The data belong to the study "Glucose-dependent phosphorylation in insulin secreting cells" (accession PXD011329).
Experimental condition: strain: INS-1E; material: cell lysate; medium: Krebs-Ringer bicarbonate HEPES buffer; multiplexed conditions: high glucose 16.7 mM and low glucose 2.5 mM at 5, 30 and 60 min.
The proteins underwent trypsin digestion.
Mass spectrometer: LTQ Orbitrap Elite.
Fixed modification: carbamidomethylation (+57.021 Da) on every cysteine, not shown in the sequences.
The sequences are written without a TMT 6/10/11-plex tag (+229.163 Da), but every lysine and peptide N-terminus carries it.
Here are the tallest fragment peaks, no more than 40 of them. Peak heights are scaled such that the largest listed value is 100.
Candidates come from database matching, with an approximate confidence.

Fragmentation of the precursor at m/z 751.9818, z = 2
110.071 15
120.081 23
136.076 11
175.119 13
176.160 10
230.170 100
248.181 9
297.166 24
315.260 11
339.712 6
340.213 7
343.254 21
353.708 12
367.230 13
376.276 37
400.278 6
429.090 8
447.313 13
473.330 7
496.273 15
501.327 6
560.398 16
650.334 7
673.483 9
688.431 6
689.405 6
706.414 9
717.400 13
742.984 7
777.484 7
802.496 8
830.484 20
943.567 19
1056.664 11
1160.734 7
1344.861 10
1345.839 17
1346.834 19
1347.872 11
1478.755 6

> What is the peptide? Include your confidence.
1. LGTSELLLAK, probability 99%

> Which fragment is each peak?
tag ion at 230.170 | y1+ at 376.276 | b1+ at 343.254 | b6+ at 830.484 | b7+ at 943.567 | y3+ at 560.398 | b5+ at 717.400 | y2+ at 447.313 | a1+ at 315.260 | b8+ at 1056.664 | y4+ at 673.483 | a3+ at 473.330 | precursor-H2O++ at 742.984 | b2+ at 400.278 | b3+ at 501.327 | a5+ at 689.405